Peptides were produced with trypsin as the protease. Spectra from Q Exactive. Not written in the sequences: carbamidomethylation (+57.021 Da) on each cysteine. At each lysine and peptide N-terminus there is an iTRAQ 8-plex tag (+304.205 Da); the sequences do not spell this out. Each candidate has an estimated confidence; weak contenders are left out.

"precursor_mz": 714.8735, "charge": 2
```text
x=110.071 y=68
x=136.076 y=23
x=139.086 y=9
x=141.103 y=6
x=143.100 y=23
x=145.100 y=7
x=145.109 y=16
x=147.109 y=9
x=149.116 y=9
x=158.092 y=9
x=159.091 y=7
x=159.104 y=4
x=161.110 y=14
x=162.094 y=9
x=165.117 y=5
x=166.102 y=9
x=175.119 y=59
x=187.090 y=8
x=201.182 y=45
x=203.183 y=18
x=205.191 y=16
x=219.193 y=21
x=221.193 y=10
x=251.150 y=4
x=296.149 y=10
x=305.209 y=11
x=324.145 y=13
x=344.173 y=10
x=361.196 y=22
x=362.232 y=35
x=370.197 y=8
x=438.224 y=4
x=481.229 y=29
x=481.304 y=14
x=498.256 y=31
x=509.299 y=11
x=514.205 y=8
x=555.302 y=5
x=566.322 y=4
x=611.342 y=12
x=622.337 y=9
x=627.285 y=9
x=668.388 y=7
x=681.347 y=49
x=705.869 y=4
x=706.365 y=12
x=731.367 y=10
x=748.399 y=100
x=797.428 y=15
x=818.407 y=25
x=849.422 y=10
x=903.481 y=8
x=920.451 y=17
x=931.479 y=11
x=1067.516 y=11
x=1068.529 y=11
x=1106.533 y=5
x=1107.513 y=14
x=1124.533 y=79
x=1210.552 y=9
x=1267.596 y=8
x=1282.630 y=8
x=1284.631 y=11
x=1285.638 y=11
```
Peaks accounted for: 748.40 = y5, 110.07 = immonium H, 175.12 = y1, 681.35 = b4, 362.23 = b1, 498.26 = y3, 481.23 = y3-NH3, 818.41 = b5, 361.20 = y2, 920.45 = y7, 481.30 = a2, 324.15 = int. HW, 706.37 = parent-NH3++, 611.34 = y4, 1067.52 = y8, 931.48 = b6, 509.30 = b2, 344.17 = y2-NH3, 731.37 = y5-NH3, 296.15 = int. HW-CO, 158.09 = y1-NH3, 159.09 = immonium W, 705.87 = parent-H2O++, 251.15 = int. HI, 566.32 = b3
Best match: GFGDHIHWR
Confidence: very high, 99%
Chemical formula: C59[13C]7H93N20[15N]O15 | Monoisotopic mass: 1427.7365 Da | Precursor mass error: -2.8 ppm | Bond coverage: 8 of 8 | Precursor neutral mass: 1427.732 Da | Stretches of unproven order: none